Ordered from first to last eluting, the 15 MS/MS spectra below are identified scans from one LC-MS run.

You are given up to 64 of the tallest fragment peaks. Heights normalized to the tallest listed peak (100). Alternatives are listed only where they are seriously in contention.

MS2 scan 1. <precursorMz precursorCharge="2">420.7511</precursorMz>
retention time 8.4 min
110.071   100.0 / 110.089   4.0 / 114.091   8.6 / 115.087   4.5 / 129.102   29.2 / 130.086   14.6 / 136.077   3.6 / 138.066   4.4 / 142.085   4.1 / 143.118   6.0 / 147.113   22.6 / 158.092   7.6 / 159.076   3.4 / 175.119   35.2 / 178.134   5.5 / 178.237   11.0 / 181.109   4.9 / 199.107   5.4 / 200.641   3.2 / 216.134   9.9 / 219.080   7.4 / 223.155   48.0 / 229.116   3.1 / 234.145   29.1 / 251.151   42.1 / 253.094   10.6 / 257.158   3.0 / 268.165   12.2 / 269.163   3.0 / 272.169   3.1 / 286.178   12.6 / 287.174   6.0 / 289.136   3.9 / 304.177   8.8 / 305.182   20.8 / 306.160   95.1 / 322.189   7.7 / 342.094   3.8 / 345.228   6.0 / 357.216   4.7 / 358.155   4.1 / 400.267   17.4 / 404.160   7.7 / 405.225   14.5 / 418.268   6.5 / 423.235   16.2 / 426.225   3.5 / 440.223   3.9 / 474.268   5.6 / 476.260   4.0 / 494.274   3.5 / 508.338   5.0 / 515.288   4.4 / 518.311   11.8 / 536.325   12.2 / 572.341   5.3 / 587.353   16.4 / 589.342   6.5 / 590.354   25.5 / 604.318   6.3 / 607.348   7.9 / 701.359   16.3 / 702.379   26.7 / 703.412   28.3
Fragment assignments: 147.113 -> y1 +K | 234.145 -> y2 +S | 305.182 -> y3 +A | 418.268 -> y4 +I | 590.354 -> y6 +AT | 251.151 -> b2 +HL | 322.189 -> b3 +A | 423.235 -> b4 +T | 536.325 -> b5 +I | 607.348 -> b6 +A | 304.177 -> b6²⁺ | 129.102 -> y1-H2O | 130.086 -> y1-NH3 | 216.134 -> y2-H2O | 287.174 -> y3-H2O | 572.341 -> y6-H2O | 405.225 -> b4-H2O | 518.311 -> b5-H2O | 589.342 -> b6-H2O | 223.155 -> a2 | 159.076 -> internal AS | 268.165 -> internal LAT-H2O | 286.178 -> internal LAT | 357.216 -> internal ATIA | 110.071 -> H immonium
Sequence: HLATIASK
Chance of being right: 99%
PTMs: none; Matched intensity: 54%; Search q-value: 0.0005; Protein match: Uncharacterized protein (I4F81_011762, A0ACC3CG76); Stretches of unproven order: H1-L2

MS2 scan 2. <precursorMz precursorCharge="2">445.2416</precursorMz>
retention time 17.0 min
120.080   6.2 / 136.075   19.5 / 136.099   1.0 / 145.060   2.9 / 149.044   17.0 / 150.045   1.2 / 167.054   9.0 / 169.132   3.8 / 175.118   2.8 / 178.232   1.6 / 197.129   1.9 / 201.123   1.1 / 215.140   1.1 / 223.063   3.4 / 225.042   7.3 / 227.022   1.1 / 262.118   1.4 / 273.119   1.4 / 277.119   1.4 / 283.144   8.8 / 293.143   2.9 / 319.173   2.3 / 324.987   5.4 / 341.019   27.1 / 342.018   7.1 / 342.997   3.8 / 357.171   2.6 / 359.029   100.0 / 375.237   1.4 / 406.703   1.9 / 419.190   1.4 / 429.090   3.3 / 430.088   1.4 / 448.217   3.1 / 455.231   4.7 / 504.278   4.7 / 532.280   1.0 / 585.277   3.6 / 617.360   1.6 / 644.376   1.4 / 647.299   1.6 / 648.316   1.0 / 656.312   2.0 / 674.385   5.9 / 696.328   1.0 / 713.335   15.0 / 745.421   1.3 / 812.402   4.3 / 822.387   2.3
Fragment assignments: 175.118 -> y1 +R | 375.237 -> y3 +SL | 504.278 -> y4 +E | 617.360 -> y5 +I | 674.385 -> y6 +G | 745.421 -> y7 +A | 145.060 -> b2 +SG | 273.119 -> b4 +AG
Sequence: SGAGIESLR
Chance of being right: 90%
PTMs: none; Matched intensity: 7%; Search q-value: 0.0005; Stretches of unproven order: S1-G2, S7-L8
Likely interfering peptide: YFNPVGAHESGR/3 at m/z 445.22, with 319.173 -> y3 | 448.217 -> y4 | 585.277 -> y5 | 656.312 -> y6 | 713.335 -> y7 | 812.402 -> y8

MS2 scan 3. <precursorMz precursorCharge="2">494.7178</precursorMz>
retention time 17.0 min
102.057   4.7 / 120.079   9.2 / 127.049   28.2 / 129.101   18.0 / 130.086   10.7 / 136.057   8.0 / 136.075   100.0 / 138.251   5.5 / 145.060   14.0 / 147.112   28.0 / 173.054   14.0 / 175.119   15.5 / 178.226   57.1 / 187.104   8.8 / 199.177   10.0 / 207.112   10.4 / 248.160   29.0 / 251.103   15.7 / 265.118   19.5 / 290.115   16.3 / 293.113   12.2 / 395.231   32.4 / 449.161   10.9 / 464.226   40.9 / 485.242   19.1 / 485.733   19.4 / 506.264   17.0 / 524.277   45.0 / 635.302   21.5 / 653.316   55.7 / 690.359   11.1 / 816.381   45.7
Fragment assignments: 147.112 -> y1 +K | 248.160 -> y2 +T | 395.231 -> y3 +F | 524.277 -> y4 +E | 653.316 -> y5 +E | 816.381 -> y6 +Y | 173.054 -> b2 +GD | 129.101 -> y1-H2O | 130.086 -> y1-NH3 | 506.264 -> y4-H2O | 635.302 -> y5-H2O | 145.060 -> a2 | 265.118 -> internal YE-CO | 293.113 -> internal YE | 120.079 -> F immonium | 136.075 -> Y immonium
Sequence: GDYEEFTK
Chance of being right: 99%
PTMs: none; Matched intensity: 63%; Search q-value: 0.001; Protein match: Uncharacterized protein (I4F81_003582, A0ACC3BTF6); Stretches of unproven order: G1-D2

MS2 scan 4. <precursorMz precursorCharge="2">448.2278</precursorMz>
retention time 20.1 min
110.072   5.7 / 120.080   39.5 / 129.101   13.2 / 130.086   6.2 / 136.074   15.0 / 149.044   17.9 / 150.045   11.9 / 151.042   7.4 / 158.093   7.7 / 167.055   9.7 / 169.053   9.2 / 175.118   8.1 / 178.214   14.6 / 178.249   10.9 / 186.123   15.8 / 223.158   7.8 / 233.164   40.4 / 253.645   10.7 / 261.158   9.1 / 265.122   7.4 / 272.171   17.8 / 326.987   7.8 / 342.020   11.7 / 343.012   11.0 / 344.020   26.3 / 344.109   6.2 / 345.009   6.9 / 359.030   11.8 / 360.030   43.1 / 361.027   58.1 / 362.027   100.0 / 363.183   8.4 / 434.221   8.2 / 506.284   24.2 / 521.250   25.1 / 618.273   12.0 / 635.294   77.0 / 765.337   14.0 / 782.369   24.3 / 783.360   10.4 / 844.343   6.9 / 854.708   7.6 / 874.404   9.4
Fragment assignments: 175.118 -> y1 +R | 363.183 -> y3 +MG | 434.221 -> y4 +A | 521.250 -> y5 +S | 635.294 -> y6 +N | 782.369 -> y7 +F | 261.158 -> b2 +LF | 158.093 -> y1-NH3 | 618.273 -> y6-NH3 | 765.337 -> y7-NH3 | 233.164 -> a2 | 120.080 -> F immonium
Sequence: LFNSAMGR
Chance of being right: 99%
PTMs: none; Matched intensity: 34%; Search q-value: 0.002; Protein match: Uncharacterized protein (I4F81_003490, A0ACC3BT72); Stretches of unproven order: M6-G7

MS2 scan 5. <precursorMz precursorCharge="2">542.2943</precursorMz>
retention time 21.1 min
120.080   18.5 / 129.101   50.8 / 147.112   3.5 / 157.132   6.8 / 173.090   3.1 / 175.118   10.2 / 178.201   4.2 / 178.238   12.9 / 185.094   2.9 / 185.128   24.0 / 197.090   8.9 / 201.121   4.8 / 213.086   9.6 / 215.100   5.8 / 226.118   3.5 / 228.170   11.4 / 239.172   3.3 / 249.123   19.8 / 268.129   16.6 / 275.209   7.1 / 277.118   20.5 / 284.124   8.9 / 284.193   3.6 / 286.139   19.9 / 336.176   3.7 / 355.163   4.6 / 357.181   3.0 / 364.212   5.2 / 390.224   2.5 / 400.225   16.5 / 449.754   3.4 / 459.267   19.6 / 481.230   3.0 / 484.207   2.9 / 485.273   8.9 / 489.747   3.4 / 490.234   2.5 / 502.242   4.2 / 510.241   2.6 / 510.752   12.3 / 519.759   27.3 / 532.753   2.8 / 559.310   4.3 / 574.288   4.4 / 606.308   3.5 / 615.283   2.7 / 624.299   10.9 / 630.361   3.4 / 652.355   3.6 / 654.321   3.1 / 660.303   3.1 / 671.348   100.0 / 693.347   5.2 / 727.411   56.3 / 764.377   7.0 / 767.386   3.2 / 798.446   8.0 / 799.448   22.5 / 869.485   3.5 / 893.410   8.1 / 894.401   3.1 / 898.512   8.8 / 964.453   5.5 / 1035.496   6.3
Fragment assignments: 175.118 -> y1 +R | 559.310 -> y5 | 630.361 -> y6 +A | 727.411 -> y7 +P | 364.212 -> y7²⁺ | 798.446 -> y8 +A | 869.485 -> y9 +A | 215.100 -> b2 +(+42.01)-AT | 286.139 -> b3 +A | 357.181 -> b4 +A | 485.273 -> y4-NH3 | 197.090 -> b2-H2O | 268.129 -> b3-H2O | 226.118 -> internal PAG
Sequence: (+42.01)-ATAAPAGVVER
Chance of being right: 99%
PTMs: acetylation on the N-terminus; Matched intensity: 23%; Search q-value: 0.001; Protein match: Uncharacterized protein (I4F81_012683, A0ACC3CJT7); Stretches of unproven order: A1-T2, G7-E10

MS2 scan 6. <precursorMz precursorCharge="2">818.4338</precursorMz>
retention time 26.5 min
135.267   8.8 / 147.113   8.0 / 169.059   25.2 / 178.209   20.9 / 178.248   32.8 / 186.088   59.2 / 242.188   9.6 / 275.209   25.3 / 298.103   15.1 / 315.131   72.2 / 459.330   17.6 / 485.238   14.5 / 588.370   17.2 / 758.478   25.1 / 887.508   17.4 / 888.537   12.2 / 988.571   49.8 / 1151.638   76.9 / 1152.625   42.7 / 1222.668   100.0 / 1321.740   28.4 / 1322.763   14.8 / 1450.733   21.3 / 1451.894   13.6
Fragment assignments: 147.113 -> y1 +K | 275.209 -> y2 +K | 459.330 -> y4 +AI | 588.370 -> y5 +E | 758.478 -> y7 +GI | 988.571 -> y9 +TE | 1151.638 -> y10 +Y | 1222.668 -> y11 +A | 1321.740 -> y12 +V | 186.088 -> b2 +GQ | 315.131 -> b3 +E | 485.238 -> b5 +VA | 169.059 -> b2-NH3 | 298.103 -> b3-NH3 | 242.188 -> internal IK
Sequence: GQEVAYTEGIEAIKK
Chance of being right: 99%
PTMs: none; Matched intensity: 75%; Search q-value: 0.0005; Protein match: Lipoxygenase (lox, J7JU42); Stretches of unproven order: G1-Q2, T7-E8, G9-I10, A12-I13

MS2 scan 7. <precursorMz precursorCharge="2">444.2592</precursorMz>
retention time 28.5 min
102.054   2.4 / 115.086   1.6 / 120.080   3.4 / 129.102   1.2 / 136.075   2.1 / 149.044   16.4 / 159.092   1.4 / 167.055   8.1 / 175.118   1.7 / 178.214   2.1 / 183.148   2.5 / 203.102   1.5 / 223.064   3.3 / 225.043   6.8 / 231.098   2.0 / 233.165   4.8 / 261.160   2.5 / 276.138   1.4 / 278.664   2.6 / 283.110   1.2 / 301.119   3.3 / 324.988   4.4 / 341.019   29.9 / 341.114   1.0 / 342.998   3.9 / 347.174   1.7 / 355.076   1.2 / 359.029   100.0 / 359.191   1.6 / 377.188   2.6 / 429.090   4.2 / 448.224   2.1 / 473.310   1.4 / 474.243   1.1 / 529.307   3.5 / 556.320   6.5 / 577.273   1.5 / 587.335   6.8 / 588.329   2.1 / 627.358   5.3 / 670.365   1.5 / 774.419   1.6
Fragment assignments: 175.118 -> y1 +R | 556.320 -> y5 | 278.664 -> y5²⁺ | 627.358 -> y6 +A | 774.419 -> y7 +F | 261.160 -> b2 +LF | 233.165 -> a2 | 120.080 -> F immonium
Sequence: LFAPGNLR
Chance of being right: 90%
PTMs: none; Matched intensity: 11%; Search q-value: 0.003; Protein match: Uncharacterized protein (I4F81_006684, A0ACC3C1W7); Stretches of unproven order: P4-L7

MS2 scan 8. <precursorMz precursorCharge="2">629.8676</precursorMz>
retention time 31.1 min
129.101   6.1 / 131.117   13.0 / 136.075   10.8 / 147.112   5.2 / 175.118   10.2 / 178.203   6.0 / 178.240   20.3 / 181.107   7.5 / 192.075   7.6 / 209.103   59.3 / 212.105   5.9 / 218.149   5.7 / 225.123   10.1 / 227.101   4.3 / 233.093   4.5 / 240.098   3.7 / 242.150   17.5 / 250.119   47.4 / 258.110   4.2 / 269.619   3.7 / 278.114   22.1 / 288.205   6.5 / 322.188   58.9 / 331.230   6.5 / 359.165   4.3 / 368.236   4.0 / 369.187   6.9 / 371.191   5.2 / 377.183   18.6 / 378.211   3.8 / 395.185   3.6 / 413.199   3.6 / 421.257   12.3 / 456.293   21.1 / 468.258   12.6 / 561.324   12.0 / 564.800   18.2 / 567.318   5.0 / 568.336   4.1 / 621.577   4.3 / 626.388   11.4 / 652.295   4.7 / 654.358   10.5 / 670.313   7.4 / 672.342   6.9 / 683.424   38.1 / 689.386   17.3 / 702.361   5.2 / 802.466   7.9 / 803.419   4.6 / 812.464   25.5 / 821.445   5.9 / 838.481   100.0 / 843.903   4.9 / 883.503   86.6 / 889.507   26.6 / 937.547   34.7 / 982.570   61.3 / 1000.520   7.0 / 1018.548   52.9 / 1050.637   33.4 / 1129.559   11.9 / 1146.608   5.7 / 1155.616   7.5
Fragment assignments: 175.118 -> y1 +R | 288.205 -> y2 +L | 456.293 -> y4 +AP | 838.481 -> y8 | 937.547 -> y9 +V | 1050.637 -> y10 +I | 209.103 -> b2 +AH | 322.188 -> b3 +I | 421.257 -> b4 +V | 368.236 -> y3-NH3 | 821.445 -> y8-NH3 | 181.107 -> a2
Sequence: AHIVPGLDAPLR
Chance of being right: 99%
PTMs: none; Matched intensity: 33%; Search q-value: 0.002; Protein match: Uncharacterized protein (I4F81_010875, A0ACC3CF38); Stretches of unproven order: A1-H2, P5-D8, A9-P10
Likely interfering peptide: NYVAEGPQILR/2 at m/z 630.34, with 278.114 -> b2 | 377.183 -> b3 | 683.424 -> y6 | 812.464 -> y7 | 883.503 -> y8 | 982.570 -> y9

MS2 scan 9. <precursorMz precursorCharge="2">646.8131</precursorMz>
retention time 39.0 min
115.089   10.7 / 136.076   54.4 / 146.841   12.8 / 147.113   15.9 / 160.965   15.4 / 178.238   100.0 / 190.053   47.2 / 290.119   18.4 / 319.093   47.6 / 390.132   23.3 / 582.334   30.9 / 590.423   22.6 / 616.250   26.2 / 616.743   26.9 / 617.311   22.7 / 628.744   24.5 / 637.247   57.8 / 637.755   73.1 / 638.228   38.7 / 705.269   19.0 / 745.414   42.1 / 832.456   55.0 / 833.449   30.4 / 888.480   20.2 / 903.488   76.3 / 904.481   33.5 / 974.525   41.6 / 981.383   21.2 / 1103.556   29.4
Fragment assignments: 745.414 -> y7 | 832.456 -> y8 +S | 903.488 -> y9 +A | 974.525 -> y10 +A | 1103.556 -> y11 +E | 190.053 -> b1 +(+42.01)-M(+15.99) | 319.093 -> b2 +E | 390.132 -> b3 +A
Sequence: (+42.01)-M(+15.99)EAASGALSELR
Chance of being right: 90%
PTMs: acetylation on the N-terminus and oxidation on M1; Matched intensity: 35%; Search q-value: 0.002; Protein match: Uncharacterized protein (I4F81_003302, A0ACC3BRX7); Stretches of unproven order: G6-R12

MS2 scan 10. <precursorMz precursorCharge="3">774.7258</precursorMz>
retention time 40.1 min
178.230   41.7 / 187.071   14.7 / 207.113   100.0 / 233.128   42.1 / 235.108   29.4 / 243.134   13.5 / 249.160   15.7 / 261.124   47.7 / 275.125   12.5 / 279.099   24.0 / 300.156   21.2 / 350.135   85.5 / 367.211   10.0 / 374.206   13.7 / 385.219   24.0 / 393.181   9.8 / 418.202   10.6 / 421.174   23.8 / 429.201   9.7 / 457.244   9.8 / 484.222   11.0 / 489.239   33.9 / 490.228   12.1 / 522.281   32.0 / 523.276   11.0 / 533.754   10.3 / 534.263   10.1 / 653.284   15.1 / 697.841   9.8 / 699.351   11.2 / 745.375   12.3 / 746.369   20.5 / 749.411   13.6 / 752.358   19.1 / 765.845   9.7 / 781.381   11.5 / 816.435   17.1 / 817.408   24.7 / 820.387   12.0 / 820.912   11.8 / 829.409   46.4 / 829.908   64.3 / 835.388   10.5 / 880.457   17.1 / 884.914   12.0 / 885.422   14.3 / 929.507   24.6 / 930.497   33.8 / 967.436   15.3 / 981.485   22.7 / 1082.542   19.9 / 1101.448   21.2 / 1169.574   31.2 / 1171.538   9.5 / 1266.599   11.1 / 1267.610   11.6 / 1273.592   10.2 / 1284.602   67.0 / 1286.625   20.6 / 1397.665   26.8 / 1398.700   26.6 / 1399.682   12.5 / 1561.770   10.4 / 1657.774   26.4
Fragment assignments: 745.375 -> y8 | 816.435 -> y9 +A | 929.507 -> y10 +L | 275.125 -> b2 +HH | 653.284 -> b5 +NTY | 752.358 -> b6 +V | 967.436 -> b8 +TN | 484.222 -> b8²⁺ | 533.754 -> b9²⁺ +V | 835.388 -> b7-H2O | 418.202 -> b7-H2O²⁺
Sequence: HHNTYVTNVNNVLAGENGGALK
Chance of being right: 90%
PTMs: none; Matched intensity: 11%; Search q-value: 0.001; Stretches of unproven order: N3-Y5, T7-N8, N10-V12, G15-K22

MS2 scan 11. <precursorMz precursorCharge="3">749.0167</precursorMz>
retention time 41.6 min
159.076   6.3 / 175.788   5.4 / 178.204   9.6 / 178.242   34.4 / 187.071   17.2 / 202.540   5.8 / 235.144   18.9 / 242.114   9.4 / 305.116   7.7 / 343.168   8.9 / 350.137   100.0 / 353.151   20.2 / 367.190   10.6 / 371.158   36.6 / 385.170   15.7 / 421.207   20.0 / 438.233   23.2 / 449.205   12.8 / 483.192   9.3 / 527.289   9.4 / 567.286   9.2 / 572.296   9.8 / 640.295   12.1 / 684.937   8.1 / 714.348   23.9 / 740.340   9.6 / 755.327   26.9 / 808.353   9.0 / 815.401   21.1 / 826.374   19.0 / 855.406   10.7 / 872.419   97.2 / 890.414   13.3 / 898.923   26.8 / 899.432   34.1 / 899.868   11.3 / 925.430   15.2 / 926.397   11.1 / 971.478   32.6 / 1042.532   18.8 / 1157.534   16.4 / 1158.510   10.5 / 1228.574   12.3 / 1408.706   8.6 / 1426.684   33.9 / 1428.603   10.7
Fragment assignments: 438.233 -> y4 | 567.286 -> y5 +E | 714.348 -> y6 +F | 815.401 -> y7 +T | 872.419 -> y8 +G | 971.478 -> y9 +V | 1042.532 -> y10 +A | 1157.534 -> y11 +D | 1228.574 -> y12 +A | 1426.684 -> y14 +PT | 898.923 -> y18²⁺ | 187.071 -> b2 +GE | 350.137 -> b3 +Y | 449.205 -> b4 +V | 421.207 -> y4-NH3 | 890.414 -> y18-NH3²⁺ | 159.076 -> a2 | 242.114 -> internal PGS | 371.158 -> internal PGSE | 385.170 -> internal PTAD | 899.432 -> y18²⁺ iso1
Sequence: GEYVPGSEPTADAVGTFEAGYK
Chance of being right: 99%
PTMs: none; Matched intensity: 65%; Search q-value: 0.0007; Stretches of unproven order: G1-E2, P5-E8, P9-T10, A19-K22

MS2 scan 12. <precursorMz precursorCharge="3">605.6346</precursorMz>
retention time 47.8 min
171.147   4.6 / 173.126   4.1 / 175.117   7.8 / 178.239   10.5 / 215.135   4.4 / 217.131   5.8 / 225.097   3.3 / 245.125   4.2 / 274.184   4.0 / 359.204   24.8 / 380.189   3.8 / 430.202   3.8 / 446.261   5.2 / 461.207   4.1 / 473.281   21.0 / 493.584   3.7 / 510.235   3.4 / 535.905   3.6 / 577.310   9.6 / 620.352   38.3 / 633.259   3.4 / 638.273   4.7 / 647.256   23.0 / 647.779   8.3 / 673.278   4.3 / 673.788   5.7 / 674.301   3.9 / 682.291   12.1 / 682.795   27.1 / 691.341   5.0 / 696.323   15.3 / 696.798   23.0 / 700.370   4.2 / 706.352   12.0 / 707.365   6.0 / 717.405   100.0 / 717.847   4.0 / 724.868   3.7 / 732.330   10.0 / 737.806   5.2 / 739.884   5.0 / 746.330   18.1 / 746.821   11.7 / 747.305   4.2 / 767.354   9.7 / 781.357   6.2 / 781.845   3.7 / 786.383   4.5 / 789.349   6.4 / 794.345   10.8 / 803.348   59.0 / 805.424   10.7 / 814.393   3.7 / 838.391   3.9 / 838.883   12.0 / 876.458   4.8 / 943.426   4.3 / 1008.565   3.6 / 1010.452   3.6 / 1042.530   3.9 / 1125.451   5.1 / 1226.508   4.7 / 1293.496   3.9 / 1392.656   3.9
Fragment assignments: 175.117 -> y1 +R | 577.310 -> y5 | 706.352 -> y6 +E | 805.424 -> y7 +V | 876.458 -> y8 +A | 225.097 -> b2 +SH | 510.235 -> b5 +AVD | 696.323 -> b6 +W | 767.354 -> b7 +A | 838.391 -> b8 +A | 1010.452 -> b10 +TA | 461.207 -> b9-H2O²⁺
Sequence: SHAVDWAATAVEMGTLR
Chance of being right: 90%
PTMs: none; Matched intensity: 13%; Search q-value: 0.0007; Protein match: Uncharacterized protein (I4F81_009620, A0ACC3CBF9); Stretches of unproven order: S1-H2, A3-D5, M13-L16

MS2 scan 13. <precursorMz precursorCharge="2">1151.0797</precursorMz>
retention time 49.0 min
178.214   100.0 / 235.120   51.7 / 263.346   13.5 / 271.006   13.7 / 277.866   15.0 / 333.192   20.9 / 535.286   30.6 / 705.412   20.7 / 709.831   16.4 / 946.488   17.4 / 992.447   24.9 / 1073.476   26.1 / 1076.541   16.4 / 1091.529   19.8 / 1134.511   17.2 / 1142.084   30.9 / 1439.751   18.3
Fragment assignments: 333.192 -> y2 +WK | 535.286 -> y4 +TT | 235.120 -> b2 +HP | 992.447 -> b9 | 1091.529 -> b10 +V | 946.488 -> y17-NH3²⁺ | 1142.084 -> precursor-H2O²⁺
Sequence: HPASNQEVEVYTLGAAVTTWK
Chance of being right: 90%
PTMs: none; Matched intensity: 43%; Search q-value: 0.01; Protein match: Uncharacterized protein (I4F81_006962, A0ACC3C373); Stretches of unproven order: H1-P2, A3-E9, Y11-V17, W20-K21

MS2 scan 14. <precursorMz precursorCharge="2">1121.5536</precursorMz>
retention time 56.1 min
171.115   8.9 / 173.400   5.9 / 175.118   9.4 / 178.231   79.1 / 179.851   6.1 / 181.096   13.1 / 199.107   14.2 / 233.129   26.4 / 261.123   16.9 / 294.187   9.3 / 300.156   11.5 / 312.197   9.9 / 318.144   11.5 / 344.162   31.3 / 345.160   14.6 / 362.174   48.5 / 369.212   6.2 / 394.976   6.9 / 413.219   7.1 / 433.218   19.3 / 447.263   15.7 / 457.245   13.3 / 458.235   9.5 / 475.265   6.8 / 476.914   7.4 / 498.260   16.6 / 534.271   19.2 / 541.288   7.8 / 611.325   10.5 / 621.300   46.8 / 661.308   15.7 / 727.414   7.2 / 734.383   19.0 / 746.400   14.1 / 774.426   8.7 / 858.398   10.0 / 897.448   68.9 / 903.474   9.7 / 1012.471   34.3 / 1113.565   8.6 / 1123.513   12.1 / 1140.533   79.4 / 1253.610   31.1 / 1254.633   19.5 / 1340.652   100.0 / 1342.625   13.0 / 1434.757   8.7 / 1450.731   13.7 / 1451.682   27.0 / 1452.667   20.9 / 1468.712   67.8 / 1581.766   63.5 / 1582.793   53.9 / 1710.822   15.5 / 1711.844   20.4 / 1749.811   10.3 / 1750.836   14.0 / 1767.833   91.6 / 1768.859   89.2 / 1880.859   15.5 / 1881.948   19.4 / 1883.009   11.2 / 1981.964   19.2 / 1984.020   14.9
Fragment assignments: 175.118 -> y1 +R | 433.218 -> y4 +GSN | 534.271 -> y5 +T | 621.300 -> y6 +S | 734.383 -> y7 +L | 897.448 -> y8 +Y | 1012.471 -> y9 +D | 1140.533 -> y10 +Q | 1253.610 -> y11 +I | 1340.652 -> y12 +S | 1468.712 -> y13 +Q | 1581.766 -> y14 +L | 1710.822 -> y15 +E | 1767.833 -> y16 +G | 1981.964 -> y18 +TI | 261.123 -> b2 +YP | 362.174 -> b3 +T | 661.308 -> b6 +IGE | 1123.513 -> y10-NH3 | 1451.682 -> y13-NH3 | 1749.811 -> y16-H2O | 1750.836 -> y16-NH3 | 344.162 -> b3-H2O | 457.245 -> b4-H2O | 233.129 -> a2 | 171.115 -> internal IG | 181.096 -> internal PT-H2O | 199.107 -> internal PT | 300.156 -> internal IGE | 369.212 -> internal PTIG | 498.260 -> internal PTIGE
Sequence: YPTIGELQSIQDYLSTGSNR
Chance of being right: 99%
PTMs: none; Matched intensity: 63%; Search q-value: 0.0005; Protein match: Allophycocyanin gamma subunit (apcD, M9PRP6); Stretches of unproven order: Y1-P2, G17-N19

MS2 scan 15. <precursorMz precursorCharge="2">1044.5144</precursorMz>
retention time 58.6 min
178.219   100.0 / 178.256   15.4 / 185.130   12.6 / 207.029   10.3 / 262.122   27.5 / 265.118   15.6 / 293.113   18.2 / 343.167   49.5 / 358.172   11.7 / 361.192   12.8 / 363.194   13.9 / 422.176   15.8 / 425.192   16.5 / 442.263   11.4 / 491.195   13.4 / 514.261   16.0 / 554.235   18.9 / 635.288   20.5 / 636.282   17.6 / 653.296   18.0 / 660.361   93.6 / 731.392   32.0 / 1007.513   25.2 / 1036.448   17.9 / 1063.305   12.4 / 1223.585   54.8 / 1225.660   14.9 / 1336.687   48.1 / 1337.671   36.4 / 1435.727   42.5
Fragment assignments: 363.194 -> y3 +TDK | 660.361 -> y6 +PSL | 731.392 -> y7 +A | 1007.513 -> y9 +FE | 1223.585 -> y11 +SE | 1336.687 -> y12 +I | 1435.727 -> y13 +V | 293.113 -> b2 +EY | 554.235 -> b4 +FN | 653.296 -> b5 +V | 422.176 -> b3-H2O | 635.288 -> b5-H2O | 636.282 -> b5-NH3 | 265.118 -> a2 | 262.122 -> internal FN | 361.192 -> internal FNV
Sequence: EYFNVVISEFEAPSLTDK
Chance of being right: 99%
PTMs: none; Matched intensity: 58%; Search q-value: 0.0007; Stretches of unproven order: E1-Y2, F3-N4, S8-E9, F10-E11, P13-L15, T16-K18

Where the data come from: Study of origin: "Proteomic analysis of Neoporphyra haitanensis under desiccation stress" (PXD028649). The sample was obtained from Pyropia haitanensis. The sample: material: thalli; treatment: desiccation to 5% relative water content. The digesting enzyme was trypsin. Fragment spectra were generated by HCD and measured on Orbitrap Fusion Lumos.